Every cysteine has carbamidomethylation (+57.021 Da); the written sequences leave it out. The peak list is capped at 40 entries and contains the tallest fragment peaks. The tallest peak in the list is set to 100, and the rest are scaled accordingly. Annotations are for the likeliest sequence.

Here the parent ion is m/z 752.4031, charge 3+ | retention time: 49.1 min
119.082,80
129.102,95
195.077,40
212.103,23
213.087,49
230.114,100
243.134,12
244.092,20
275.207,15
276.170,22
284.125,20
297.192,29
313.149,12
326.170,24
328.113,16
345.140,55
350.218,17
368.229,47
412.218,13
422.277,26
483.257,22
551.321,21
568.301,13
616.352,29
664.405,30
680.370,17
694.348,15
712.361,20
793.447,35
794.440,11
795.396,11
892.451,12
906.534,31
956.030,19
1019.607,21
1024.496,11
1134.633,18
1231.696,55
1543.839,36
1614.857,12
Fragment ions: 129.102 (y1-H2O+), 212.103 (b2-H2O+), 213.087 (b2-NH3+), 230.114 (b2+), 243.134 (LE internal), 244.092 (QD internal), 275.207 (y2+), 276.170 (FK internal), 284.125 (DPA internal), 297.192 (PAK internal), 313.149 (PNT internal), 326.170 (PDI internal), 328.113 (b3-NH3+), 345.140 (b3+), 368.229 (PAKA internal), 412.218 (DPAK internal), 422.277 (y3+), 551.321 (y4+), 568.301 (PDILE internal), 616.352 (y10++), 664.405 (y5+), 694.348 (b7-H2O+), 712.361 (b7+), 793.447 (y6+), 906.534 (y7+), 956.030 (y17++), 1019.607 (y8+), 1024.496 (b10+), 1134.633 (y9+), 1231.696 (y10+), 1543.839 (y13+), 1614.857 (y14+)
What it could be:
  TQDPAKAPNTPDILEIEFKK (almost certain, 99%)
Modifications: none; Formula: C101H163N25O33; Backbone bonds with an ion: 13 of 19; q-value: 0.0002; Protein's organism: Homo sapiens; Precursor neutral mass: 2254.187 Da

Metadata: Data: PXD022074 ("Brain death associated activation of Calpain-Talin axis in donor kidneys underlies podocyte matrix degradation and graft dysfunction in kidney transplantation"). The sample originates from Homo sapiens. Recorded for this sample: run type: fraction series; material: kidney cortex biopsy, pooled; fraction: gel slice 19. Protein digestion was performed with trypsin. Instrument = Q Exactive HF.